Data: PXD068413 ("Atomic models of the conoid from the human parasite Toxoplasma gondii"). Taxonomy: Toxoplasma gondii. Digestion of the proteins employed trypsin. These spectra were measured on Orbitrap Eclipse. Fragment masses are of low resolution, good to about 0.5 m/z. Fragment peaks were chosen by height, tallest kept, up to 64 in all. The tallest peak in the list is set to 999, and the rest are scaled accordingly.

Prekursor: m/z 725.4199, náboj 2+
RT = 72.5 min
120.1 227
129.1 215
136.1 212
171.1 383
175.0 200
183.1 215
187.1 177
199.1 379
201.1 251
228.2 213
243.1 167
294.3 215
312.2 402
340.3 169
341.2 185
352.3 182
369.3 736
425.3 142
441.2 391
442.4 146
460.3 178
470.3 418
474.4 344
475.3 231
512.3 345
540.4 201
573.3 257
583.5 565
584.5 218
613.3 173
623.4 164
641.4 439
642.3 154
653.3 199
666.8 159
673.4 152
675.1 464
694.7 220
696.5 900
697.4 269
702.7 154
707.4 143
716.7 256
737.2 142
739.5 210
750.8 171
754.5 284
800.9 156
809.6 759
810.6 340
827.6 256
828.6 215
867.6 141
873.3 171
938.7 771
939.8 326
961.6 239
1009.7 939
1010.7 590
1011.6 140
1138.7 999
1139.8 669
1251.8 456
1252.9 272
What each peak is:
171.1 → a2
175.0 → y1
199.1 → b2
294.3 → b3-H2O
312.2 → b3
352.3 → y3-NH3
369.3 → y3
441.2 → b4
442.4 → b4 isotope
470.3 → y4
512.3 → b5
583.5 → y5
584.5 → y5 isotope
623.4 → b6-H2O
641.4 → b6
642.3 → b6 isotope
675.1 → y12^2+
696.5 → y6
697.4 → y6 isotope
716.7 → prec-H2O^2+
754.5 → b7
809.6 → y7
810.6 → y7 isotope
867.6 → b8
938.7 → y8
939.8 → y8 isotope
1009.7 → y9
1010.7 → y9 isotope
1138.7 → y10
1139.8 → y10 isotope
1251.8 → y11
1252.9 → y11 isotope
Likeliest peptide: TPIEAEIIITPPR
Reliability: 0.99
Also possible: none
Modifications: none
Molecular formula: C66H112N16O20
Calculated monoisotopic mass: 1448.8239 Da
Share of listed intensity explained: 69%
Backbone bonds with an ion: 11 of 12
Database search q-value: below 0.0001
Protein: Uncharacterized protein (TGME49_320030, A0A125YRH1)
Residues: 591-603
Taxon: Toxoplasma gondii
Observed mass: 1448.825 Da